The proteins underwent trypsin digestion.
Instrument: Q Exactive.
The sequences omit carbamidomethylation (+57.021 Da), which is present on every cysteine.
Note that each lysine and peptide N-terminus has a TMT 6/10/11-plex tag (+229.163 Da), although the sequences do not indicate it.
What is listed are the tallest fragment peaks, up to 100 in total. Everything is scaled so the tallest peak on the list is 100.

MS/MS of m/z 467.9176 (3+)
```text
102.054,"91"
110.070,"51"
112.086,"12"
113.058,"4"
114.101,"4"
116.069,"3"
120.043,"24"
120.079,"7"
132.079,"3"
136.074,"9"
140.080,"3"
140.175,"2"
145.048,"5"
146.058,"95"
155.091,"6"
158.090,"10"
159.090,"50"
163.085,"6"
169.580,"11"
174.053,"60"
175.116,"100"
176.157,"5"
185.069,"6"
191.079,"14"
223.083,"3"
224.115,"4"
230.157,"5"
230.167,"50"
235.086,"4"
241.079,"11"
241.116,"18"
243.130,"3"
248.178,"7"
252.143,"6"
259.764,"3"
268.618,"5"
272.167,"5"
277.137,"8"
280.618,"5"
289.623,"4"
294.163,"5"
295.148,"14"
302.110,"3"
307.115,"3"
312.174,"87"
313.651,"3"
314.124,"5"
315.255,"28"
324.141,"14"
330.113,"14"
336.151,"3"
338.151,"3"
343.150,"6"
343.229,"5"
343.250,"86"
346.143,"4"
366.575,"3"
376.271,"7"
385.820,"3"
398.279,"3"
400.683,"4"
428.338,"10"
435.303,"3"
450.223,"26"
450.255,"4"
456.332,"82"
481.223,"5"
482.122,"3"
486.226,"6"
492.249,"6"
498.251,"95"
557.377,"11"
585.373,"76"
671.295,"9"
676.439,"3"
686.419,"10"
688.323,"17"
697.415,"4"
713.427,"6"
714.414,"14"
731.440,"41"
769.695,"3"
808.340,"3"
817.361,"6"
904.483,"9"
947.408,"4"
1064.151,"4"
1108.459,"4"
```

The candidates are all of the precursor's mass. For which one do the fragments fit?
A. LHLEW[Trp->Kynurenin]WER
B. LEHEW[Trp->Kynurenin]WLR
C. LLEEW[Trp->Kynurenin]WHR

Answer: C, LLEEW[Trp->Kynurenin]WHR.

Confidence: highly likely
Peak identities: y1 = 175.116, y2 = 312.174, y3 = 498.251, y4 = 688.323, y5 = 817.361, b1 = 343.250, b2 = 456.332, b3 = 585.373, b4 = 714.414, b5 = 904.483, y1-NH3 = 158.090, y2-H2O = 294.163, y2-NH3 = 295.148, y3-NH3 = 481.223, y3-NH3^2 = 241.116, y4-NH3 = 671.295, y4-NH3^2 = 336.151, a1 = 315.255, a2 = 428.338, a3 = 557.377, a4 = 686.419, int. LE = 243.130, int. WH = 324.141, E immonium = 102.054, H immonium = 110.070, R-NH3 immonium = 112.086, W immonium = 159.090, cleaved tag = 230.167